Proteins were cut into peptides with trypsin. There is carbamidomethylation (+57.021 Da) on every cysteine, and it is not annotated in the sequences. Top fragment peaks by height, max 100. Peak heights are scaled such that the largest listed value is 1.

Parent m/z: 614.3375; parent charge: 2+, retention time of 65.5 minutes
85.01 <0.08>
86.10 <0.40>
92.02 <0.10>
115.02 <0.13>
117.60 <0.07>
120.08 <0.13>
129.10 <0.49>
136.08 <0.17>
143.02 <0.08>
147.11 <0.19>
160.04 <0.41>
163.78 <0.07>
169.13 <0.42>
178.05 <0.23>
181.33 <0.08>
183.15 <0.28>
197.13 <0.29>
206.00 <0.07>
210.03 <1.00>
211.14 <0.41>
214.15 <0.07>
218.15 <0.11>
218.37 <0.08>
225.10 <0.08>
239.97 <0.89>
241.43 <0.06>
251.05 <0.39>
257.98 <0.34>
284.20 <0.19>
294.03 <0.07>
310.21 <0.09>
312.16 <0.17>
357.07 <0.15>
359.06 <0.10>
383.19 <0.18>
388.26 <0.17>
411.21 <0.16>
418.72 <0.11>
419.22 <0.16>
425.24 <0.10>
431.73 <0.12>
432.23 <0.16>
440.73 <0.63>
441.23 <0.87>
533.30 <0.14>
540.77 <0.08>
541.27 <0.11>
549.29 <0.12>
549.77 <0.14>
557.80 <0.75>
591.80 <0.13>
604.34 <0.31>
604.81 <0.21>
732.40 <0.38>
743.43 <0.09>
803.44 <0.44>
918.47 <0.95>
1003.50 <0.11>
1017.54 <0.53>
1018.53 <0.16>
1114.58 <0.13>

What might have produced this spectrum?
LPVDAQATSAVR
Reliability: 0.99
Could also be: nothing close

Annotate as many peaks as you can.
86.10	imm. L/I
183.15	a2
211.14	b2
310.21	b3
312.16	internal-PVD
383.19	internal-PVDA
425.24	b4
533.30	y5
549.29	y11-NH3^2
557.80	y11^2
604.34	y6
732.40	y7
803.44	y8
918.47	y9
1017.54	y10
1114.58	y11